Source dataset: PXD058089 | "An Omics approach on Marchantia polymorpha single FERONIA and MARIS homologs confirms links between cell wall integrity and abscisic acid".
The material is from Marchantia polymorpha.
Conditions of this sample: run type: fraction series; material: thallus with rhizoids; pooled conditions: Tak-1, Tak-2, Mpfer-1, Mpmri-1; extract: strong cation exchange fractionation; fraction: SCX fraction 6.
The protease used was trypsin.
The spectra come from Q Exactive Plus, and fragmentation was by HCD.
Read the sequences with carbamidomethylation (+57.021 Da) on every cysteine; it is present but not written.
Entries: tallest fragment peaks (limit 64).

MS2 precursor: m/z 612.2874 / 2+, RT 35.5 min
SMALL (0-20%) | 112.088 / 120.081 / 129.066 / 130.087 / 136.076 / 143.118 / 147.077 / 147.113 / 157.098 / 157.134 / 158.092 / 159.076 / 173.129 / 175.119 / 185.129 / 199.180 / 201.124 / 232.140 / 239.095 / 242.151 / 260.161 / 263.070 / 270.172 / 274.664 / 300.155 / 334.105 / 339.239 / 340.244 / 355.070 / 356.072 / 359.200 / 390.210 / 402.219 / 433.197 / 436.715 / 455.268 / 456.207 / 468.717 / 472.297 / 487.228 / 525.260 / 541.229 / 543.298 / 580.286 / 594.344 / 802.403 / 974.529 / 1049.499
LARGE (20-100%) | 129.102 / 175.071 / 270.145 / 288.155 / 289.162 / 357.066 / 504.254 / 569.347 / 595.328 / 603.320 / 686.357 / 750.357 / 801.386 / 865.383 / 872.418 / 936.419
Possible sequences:
* SSIADM(ox)VNTGGR, probability 99%
Chemical formula: C47H82N16O20S | Theoretical neutral mass: 1222.5612 Da | Mass error: -0.8 ppm | Share of listed intensity explained: 69% | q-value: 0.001 | Neutral mass: 1222.560 Da
Assignments:
112.09 immonium R-NH3
147.08 a2
157.13 IA-CO internal
158.09 y1-NH3
159.08 TG internal
173.13 SI-CO internal
175.07 b2
175.12 y1
185.13 IA internal
201.12 SI internal
232.14 y2
260.16 a3
263.07 DM(ox) internal
270.15 b3-H2O
288.16 b3
289.16 y3
300.16 IAD internal
334.11 ADM(ox) internal
390.21 y4
433.20 y8^2+
436.72 y9-CH4SO^2+
456.21 b5-H2O
468.72 y9^2+
487.23 y5-NH3
504.25 y5
525.26 y10^2+
580.29 precursor-CH4SO^2+
603.32 y6
686.36 y7-CH4SO
750.36 y7
801.39 y8-CH4SO
865.38 y8
872.42 y9-CH4SO
936.42 y9
1049.50 y10